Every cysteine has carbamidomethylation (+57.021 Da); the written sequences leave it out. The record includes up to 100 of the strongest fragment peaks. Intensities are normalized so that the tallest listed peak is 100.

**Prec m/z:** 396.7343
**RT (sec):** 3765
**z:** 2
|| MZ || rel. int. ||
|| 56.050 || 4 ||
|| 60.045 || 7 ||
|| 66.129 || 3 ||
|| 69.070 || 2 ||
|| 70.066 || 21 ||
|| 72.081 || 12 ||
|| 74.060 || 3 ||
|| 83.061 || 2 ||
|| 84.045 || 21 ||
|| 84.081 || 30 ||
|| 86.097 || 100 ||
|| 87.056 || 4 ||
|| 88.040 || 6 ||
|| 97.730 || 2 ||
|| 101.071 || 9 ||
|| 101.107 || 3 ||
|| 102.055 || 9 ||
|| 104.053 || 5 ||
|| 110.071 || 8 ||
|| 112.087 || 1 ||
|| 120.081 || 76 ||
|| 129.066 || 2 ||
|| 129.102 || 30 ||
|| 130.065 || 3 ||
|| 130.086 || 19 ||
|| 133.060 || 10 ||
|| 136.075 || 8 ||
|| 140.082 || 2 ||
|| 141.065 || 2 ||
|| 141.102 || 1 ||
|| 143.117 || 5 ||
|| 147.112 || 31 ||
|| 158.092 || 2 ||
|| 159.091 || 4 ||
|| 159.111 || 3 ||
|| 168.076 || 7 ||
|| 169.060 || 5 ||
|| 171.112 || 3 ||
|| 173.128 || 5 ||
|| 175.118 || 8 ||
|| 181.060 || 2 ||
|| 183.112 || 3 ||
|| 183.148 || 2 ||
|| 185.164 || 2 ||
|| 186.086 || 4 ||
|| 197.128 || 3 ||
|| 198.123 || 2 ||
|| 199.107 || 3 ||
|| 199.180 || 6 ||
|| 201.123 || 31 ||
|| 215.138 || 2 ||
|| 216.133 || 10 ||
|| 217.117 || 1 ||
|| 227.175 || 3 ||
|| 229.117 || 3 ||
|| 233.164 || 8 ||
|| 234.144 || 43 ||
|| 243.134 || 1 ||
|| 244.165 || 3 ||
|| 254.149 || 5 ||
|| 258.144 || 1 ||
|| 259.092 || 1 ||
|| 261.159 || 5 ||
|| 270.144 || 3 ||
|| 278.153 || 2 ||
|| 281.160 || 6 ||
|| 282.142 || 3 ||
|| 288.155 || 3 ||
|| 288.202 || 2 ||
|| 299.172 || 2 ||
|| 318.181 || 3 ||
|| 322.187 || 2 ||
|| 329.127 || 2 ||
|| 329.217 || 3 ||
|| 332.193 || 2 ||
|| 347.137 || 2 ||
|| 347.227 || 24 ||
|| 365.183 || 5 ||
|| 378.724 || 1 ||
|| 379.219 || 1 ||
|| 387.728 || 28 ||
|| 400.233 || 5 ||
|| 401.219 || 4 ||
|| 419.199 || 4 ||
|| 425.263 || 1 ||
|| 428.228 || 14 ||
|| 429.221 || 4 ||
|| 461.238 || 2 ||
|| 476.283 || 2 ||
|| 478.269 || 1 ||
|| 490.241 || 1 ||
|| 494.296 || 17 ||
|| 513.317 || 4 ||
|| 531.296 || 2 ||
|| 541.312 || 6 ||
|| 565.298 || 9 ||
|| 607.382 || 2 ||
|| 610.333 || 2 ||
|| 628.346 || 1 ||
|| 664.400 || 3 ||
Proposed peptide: QGLFISK (toss-up, 50%); alternatively QGLFLSK (toss-up, 50%)
The I/L forms fit the peaks equally well.
Measured neutral mass: 791.454 Da
Marked peaks (best match): 86.097: immonium L/I, 120.081: immonium F, 234.144: y2, 201.123: int(IS), 147.112: y1, 129.102: y1-H2O, 84.081: immonium K-NH3, 387.728: parent-H2O++, 347.227: y3, 84.045: immonium Q-NH3, 130.086: y1-NH3, 494.296: y4, 428.228: b4-H2O, 216.133: y2-H2O, 101.071: a1, 233.164: int(LF-CO), 168.076: b2-H2O, 60.045: immonium S, 281.160: b3-H2O, 541.312: b5-H2O, 143.117: int(GL-CO), 261.159: int(LF), 173.128: int(IS-CO), 169.060: b2-NH3, 186.086: b2, 171.112: int(GL), 664.400: y6, 101.107: immonium K, 282.142: b3-NH3, 329.217: y3-H2O, 318.181: int(GLF), 183.112: int(IS-H2O), 607.382: y5, 158.092: a2, 476.283: y4-H2O, 299.172: b3, 217.117: y2-NH3, 628.346: b6-H2O

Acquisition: Organism(s): Mus musculus. Sample conditions: material: whole brain; genotype: wild type (Grb2 fl/fl control). Digestion: trypsin. These are HCD spectra acquired on Q Exactive Plus.